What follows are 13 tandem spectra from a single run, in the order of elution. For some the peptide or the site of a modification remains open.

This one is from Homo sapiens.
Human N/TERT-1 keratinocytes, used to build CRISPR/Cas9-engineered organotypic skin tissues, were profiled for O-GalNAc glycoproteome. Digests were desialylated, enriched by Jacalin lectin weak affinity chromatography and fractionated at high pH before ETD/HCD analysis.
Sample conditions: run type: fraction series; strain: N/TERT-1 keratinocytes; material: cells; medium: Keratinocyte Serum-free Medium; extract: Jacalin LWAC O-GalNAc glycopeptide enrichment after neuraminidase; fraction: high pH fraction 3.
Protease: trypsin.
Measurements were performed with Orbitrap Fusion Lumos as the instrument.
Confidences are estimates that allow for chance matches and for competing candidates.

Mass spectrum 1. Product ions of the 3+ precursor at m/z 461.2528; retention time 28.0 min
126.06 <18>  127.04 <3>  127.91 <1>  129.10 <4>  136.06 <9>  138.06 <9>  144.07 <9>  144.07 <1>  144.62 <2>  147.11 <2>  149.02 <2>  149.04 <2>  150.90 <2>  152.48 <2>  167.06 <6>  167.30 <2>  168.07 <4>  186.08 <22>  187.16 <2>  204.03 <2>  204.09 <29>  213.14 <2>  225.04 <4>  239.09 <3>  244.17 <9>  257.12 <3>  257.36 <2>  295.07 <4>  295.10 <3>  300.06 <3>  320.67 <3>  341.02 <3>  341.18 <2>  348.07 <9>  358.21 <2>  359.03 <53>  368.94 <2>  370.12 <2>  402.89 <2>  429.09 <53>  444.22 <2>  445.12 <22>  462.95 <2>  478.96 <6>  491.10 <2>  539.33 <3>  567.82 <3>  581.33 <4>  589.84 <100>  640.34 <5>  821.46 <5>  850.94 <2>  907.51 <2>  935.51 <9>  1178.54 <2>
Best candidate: RPAIT(+203.08)PANNPK, good
Annotation:
Y0^2+: 589.84
oxonium HexNAc: 204.09
oxonium HexNAc-H2O: 186.08
oxonium HexNAc fragment: 138.06
y2: 244.17
b9: 935.51
oxonium HexNAc fragment: 144.07
y6: 640.34
b8: 821.46
oxonium HexNAc-2H2O: 168.07
y1-H2O: 129.10
y6^2+: 320.67
b5: 539.33
a9: 907.51
y3: 358.21
y3-NH3: 341.18
y1: 147.11

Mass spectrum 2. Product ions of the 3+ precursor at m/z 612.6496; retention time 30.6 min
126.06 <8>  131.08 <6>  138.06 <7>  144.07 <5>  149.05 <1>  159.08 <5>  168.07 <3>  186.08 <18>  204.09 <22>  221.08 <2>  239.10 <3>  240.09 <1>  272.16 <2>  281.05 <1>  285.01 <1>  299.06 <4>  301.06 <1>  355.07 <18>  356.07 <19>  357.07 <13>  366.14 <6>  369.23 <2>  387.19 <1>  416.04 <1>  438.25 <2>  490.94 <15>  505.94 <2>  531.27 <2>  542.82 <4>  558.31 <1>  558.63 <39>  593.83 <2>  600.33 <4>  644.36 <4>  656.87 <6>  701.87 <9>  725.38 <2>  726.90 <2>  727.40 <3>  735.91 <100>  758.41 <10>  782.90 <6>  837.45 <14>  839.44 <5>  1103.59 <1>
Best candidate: unknown

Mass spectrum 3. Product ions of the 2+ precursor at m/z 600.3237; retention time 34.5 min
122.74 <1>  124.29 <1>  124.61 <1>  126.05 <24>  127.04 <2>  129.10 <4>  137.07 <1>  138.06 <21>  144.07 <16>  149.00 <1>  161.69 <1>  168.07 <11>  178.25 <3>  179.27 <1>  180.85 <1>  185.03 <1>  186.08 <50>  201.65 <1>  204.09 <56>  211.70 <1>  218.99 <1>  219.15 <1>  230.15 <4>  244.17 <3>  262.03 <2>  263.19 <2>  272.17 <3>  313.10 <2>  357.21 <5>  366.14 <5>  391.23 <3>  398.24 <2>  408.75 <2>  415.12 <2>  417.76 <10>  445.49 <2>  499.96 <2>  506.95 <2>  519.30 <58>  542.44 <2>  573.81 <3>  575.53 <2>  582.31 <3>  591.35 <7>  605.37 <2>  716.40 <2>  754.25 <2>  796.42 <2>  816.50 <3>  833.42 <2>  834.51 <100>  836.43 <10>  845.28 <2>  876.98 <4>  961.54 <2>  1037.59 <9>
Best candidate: TKTIFPK with O-linked sugar of composition HexNAc1Hex1 (+365.132 Da); the site is not settled, good
Annotation:
Y0: 834.51
Y1^2+: 519.30
oxonium HexNAc: 204.09
oxonium HexNAc-H2O: 186.08
oxonium HexNAc fragment: 138.06
oxonium HexNAc fragment: 144.07
oxonium HexNAc-2H2O: 168.07
Y0^2+: 417.76
Y1: 1037.59
b5: 591.35
oxonium HexHexNAc: 366.14
b2: 230.15
y1-H2O: 129.10
y2: 244.17
y3: 391.23
y5: 605.37

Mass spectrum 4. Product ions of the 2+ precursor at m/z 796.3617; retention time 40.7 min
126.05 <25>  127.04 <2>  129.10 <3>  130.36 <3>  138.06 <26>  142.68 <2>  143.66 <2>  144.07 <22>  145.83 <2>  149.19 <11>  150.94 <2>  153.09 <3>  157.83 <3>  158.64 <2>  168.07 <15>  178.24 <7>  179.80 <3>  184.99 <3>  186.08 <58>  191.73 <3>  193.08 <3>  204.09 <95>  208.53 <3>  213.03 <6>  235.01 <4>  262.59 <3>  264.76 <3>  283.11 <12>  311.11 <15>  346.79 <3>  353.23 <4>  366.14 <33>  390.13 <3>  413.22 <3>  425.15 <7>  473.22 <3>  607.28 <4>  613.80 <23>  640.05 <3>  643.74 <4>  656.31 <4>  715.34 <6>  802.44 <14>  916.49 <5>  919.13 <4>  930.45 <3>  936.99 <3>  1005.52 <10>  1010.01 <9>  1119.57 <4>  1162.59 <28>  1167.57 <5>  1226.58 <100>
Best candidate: no confident match

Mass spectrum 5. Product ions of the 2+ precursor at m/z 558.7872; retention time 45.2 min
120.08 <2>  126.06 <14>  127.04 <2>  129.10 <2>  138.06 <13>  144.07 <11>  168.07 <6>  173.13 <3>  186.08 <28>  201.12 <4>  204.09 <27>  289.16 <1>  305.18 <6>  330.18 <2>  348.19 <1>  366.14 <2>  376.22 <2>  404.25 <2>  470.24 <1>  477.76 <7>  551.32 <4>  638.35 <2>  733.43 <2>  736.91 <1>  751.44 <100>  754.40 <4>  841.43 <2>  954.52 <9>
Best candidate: LSFVSAK, carrying O-linked sugar of composition HexNAc1Hex1 (+365.132 Da) at an undetermined site, good
Annotation:
Y0: 751.44
oxonium HexNAc-H2O: 186.08
oxonium HexNAc: 204.09
oxonium HexNAc fragment: 138.06
oxonium HexNAc fragment: 144.07
Y1: 954.52
Y1^2+: 477.76
oxonium HexNAc-2H2O: 168.07
y3: 305.18
y5: 551.32
b2: 201.12
a2: 173.13
y6: 638.35
Y0^2+: 376.22
b3-H2O: 330.18
y4: 404.25
oxonium HexHexNAc: 366.14
immonium F: 120.08
y1-H2O: 129.10
b3: 348.19

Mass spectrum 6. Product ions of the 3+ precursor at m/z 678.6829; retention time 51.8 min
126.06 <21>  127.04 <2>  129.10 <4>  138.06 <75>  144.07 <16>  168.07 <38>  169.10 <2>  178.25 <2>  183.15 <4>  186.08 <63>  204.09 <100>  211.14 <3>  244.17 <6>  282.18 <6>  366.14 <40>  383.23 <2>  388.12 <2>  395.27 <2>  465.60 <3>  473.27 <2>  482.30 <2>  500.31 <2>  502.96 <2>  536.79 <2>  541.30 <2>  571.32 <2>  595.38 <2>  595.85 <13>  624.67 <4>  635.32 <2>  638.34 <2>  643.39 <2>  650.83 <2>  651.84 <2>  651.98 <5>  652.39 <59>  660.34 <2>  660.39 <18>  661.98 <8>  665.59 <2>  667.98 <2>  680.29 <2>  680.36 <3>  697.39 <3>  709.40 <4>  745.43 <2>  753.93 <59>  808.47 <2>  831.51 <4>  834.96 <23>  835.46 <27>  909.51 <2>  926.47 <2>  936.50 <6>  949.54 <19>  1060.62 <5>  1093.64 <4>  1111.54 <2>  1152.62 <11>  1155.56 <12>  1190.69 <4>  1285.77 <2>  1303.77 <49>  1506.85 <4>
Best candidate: LPALTVHVTQPK plus O-linked sugar of composition HexNAc2Hex2 (+730.264 Da), site not determined, good
Annotation:
oxonium HexNAc: 204.09
oxonium HexNAc fragment: 138.06
oxonium HexNAc-H2O: 186.08
Y0^2+: 652.39
Y1^2+: 753.93
Y0: 1303.77
oxonium HexHexNAc: 366.14
oxonium HexNAc-2H2O: 168.07
oxonium HexNAc fragment: 144.07
y11^2+: 595.85
y2: 244.17
b3: 282.18
b10: 1060.62
y10: 1093.64
y11: 1190.69
y6: 709.40
Y1: 1506.85
b8: 831.51
a2: 183.15
y1-H2O: 129.10
b2: 211.14
y7: 808.47
y4: 473.27
Y1^3+: 502.96
y8: 909.51
b4: 395.27
internal-PALTV: 482.30
internal-PALT: 383.23
b6: 595.38
internal-PA: 169.10

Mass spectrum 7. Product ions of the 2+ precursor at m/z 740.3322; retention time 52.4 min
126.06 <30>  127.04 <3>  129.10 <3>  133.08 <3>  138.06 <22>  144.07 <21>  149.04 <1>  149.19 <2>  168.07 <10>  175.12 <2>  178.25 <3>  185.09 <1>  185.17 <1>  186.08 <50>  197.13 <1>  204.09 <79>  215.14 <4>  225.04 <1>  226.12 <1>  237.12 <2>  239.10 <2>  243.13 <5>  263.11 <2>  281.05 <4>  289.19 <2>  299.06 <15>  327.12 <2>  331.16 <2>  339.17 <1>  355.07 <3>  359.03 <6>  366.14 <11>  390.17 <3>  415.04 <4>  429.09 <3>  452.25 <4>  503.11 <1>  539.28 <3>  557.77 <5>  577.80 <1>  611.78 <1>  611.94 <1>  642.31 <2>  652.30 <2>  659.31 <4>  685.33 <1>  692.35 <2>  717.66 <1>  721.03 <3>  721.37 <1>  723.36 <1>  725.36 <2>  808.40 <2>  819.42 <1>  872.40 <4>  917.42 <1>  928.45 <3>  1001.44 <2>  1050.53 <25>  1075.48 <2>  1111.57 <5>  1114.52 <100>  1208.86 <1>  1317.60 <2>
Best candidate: IEM(+15.99)WS(+365.13)YAAK, good
Annotation:
Y0: 1114.52
oxonium HexNAc: 204.09
oxonium HexNAc-H2O: 186.08
oxonium HexNAc fragment: 138.06
oxonium HexNAc fragment: 144.07
oxonium HexHexNAc: 366.14
oxonium HexNAc-2H2O: 168.07
Y0^2+: 557.77
b2: 243.13
Y1^2+: 659.31
y7: 872.40
y4: 452.25
a2: 215.14
y1-H2O: 129.10
y5: 539.28
b3: 390.17
y6: 725.36
y7-CH4SO: 808.40
Y1: 1317.60
y8: 1001.44
y3: 289.19

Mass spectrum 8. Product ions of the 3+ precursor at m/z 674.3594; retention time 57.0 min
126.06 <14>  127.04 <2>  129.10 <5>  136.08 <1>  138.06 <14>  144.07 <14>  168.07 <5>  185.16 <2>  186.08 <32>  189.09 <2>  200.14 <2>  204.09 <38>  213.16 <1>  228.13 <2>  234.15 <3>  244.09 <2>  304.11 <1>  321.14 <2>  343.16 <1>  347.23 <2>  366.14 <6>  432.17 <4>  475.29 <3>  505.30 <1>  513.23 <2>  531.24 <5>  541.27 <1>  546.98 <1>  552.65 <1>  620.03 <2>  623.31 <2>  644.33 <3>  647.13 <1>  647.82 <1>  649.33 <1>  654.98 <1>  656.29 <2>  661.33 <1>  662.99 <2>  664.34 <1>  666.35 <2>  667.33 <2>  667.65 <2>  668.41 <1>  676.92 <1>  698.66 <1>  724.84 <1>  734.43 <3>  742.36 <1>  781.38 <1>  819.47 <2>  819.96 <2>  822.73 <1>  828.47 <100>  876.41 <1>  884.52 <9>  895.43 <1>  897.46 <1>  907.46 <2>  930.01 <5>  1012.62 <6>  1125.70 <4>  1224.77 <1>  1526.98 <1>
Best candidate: STDQVIKPVNVGALSK with O-linked sugar of composition HexNAc1Hex1 (+365.132 Da); the site is not settled, good
Annotation:
Y0^2+: 828.47
oxonium HexNAc: 204.09
oxonium HexNAc-H2O: 186.08
oxonium HexNAc fragment: 138.06
oxonium HexNAc fragment: 144.07
y9: 884.52
oxonium HexHexNAc: 366.14
y10: 1012.62
oxonium HexNAc-2H2O: 168.07
Y1^2+: 930.01
b5: 531.24
y1-H2O: 129.10
b4: 432.17
y11: 1125.70
y5: 475.29
y2: 234.15
b6: 644.33
y14^2+: 734.43
y3: 347.23
internal-DQ: 244.09
internal-QV: 228.13
internal-QV-CO: 200.14
internal-VI-CO: 185.16
b2: 189.09
b5-H2O: 513.23
y13^2+: 676.92
y12: 1224.77
internal-DQV: 343.16
y13-NH3^2+: 668.41
internal-VI: 213.16
b3: 304.11
Y0^3+: 552.65

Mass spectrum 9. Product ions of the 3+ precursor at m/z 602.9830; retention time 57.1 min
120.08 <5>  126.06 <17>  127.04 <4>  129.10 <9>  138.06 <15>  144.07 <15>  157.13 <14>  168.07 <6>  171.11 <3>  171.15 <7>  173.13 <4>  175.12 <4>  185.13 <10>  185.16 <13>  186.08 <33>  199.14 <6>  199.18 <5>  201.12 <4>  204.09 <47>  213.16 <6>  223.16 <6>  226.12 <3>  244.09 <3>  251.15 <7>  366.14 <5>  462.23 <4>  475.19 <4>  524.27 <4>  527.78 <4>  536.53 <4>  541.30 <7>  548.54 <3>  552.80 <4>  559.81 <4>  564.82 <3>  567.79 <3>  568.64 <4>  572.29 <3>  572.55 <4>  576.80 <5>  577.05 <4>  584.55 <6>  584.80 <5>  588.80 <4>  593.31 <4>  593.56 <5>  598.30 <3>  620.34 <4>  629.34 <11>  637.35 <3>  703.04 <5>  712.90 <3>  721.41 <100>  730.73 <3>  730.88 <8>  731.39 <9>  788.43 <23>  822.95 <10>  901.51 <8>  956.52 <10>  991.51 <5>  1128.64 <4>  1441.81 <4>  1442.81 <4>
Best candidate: ALENLLPTKATDR with O-linked sugar of composition HexNAc1Hex1 (+365.132 Da); the site is not settled, good
Annotation:
Y0^2+: 721.41
oxonium HexNAc: 204.09
oxonium HexNAc-H2O: 186.08
y7: 788.43
oxonium HexNAc fragment: 144.07
oxonium HexNAc fragment: 138.06
a2: 157.13
y11^2+: 629.34
Y1^2+: 822.95
b2: 185.13
y8: 901.51
b5: 541.30
oxonium HexNAc-2H2O: 168.07
oxonium HexHexNAc: 366.14
y10: 1128.64
b5-NH3: 524.27
y11-H2O^2+: 620.34
Y0 M+1: 1442.81
y1: 175.12
y4: 462.23
Y0: 1441.81
internal-EN: 244.09
y10^2+: 564.82
b6-NH3: 637.35

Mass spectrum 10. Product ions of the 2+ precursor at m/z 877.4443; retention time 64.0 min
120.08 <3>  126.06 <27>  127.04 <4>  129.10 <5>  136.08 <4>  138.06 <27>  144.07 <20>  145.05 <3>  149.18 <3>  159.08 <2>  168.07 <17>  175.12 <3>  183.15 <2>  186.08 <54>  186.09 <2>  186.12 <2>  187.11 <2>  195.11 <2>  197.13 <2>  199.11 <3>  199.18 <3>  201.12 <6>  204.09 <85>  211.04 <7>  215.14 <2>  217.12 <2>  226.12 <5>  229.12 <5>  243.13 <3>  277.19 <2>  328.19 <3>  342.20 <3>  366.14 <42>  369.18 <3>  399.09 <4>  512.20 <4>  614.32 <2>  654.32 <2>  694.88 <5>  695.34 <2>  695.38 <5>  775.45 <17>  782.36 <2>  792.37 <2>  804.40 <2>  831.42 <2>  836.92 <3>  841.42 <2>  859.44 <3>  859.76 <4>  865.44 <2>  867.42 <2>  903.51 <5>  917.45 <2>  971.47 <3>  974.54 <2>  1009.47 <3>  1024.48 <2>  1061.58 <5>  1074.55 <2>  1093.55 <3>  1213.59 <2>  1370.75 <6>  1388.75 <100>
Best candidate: EVVSAQPATFLAR with O-linked sugar of composition HexNAc1Hex1 (+365.132 Da) (unlocalised), good
Annotation:
Y0: 1388.75
oxonium HexNAc: 204.09
oxonium HexNAc-H2O: 186.08
oxonium HexHexNAc: 366.14
oxonium HexNAc fragment: 138.06
oxonium HexNAc fragment: 144.07
oxonium HexNAc-2H2O: 168.07
y7: 775.45
a2: 201.12
y10: 1061.58
y8: 903.51
b2: 229.12
internal-QP: 226.12
Y0^2+ M+1: 695.38
Y0^2+: 694.88
y1: 175.12
b3: 328.19
immonium F: 120.08
y9: 974.54
internal-VS: 187.11
b9-H2O: 865.44
b6: 614.32
internal-SA: 159.08

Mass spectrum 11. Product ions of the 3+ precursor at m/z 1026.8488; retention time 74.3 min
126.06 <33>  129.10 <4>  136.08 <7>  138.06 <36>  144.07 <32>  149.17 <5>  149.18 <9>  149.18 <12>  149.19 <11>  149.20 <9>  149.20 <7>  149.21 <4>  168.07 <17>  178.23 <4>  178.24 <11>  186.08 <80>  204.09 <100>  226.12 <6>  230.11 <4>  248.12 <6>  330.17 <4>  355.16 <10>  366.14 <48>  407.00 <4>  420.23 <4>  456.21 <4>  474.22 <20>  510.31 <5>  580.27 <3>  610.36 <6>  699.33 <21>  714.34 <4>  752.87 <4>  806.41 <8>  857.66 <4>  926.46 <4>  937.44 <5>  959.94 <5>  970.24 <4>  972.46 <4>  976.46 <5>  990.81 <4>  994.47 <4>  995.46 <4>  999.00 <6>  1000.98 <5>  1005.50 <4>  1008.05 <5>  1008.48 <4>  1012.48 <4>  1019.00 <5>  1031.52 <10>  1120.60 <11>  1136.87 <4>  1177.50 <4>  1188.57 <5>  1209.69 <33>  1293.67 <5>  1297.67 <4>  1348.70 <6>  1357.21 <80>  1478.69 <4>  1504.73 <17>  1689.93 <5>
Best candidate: no reliable match

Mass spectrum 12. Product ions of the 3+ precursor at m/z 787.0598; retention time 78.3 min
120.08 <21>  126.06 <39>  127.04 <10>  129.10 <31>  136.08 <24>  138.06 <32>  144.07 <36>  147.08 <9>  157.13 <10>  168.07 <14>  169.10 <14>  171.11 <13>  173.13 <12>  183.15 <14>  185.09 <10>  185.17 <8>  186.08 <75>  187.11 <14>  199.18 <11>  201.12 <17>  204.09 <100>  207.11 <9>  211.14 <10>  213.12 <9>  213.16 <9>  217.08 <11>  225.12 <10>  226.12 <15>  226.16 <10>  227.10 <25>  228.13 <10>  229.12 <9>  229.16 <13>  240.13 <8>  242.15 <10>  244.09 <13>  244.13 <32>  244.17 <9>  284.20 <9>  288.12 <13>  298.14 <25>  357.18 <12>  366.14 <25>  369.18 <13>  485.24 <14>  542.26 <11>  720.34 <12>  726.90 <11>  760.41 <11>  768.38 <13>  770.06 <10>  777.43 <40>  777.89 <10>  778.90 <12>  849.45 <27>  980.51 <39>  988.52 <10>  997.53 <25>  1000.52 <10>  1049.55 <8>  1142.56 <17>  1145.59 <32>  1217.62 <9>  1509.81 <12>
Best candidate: no peptide assigned

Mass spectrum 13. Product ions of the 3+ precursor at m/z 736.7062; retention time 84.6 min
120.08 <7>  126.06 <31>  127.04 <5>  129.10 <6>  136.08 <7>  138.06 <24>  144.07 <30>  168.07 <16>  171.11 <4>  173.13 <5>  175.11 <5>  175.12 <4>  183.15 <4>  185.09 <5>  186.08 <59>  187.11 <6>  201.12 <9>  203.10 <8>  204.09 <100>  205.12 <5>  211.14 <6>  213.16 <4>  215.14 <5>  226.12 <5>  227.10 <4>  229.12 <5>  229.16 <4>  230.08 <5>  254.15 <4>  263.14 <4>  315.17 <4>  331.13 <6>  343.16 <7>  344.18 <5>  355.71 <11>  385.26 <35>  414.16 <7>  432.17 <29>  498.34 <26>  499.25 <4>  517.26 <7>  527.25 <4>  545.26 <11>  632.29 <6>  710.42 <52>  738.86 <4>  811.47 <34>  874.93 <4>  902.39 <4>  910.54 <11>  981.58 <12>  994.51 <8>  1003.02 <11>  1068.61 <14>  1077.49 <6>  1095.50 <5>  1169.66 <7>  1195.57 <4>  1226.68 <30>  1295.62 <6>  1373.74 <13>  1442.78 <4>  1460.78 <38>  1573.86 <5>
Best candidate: TTNDISFGTSAVTPDIPLR with O-linked sugar of composition HexNAc1 (+203.079 Da) (unlocalised), good
Annotation:
oxonium HexNAc: 204.09
oxonium HexNAc-H2O: 186.08
y6: 710.42
y14: 1460.78
y3: 385.26
y7: 811.47
y12: 1226.68
oxonium HexNAc fragment: 144.07
b4: 432.17
y4: 498.34
oxonium HexNAc fragment: 138.06
oxonium HexNAc-2H2O: 168.07
y10: 1068.61
y13: 1373.74
y9: 981.58
y8: 910.54
b5: 545.26
Y0^2+: 1003.02
y6^2+: 355.71
internal-IS: 201.12
b2: 203.10
internal-NDI: 343.16
a5: 517.26
y11: 1169.66
b4-H2O: 414.16
immonium F: 120.08
b6: 632.29
internal-TND: 331.13
internal-IP: 211.14
b11-H2O: 1077.49
b13: 1295.62
b11: 1095.50
internal-ND: 230.08
a2: 175.11
internal-DI: 229.12
b2-H2O: 185.09
y15: 1573.86
internal-IS-CO: 173.13
internal-AV: 171.11
y1: 175.12
b5-H2O: 527.25
internal-IP-CO: 183.15
y14-H2O: 1442.78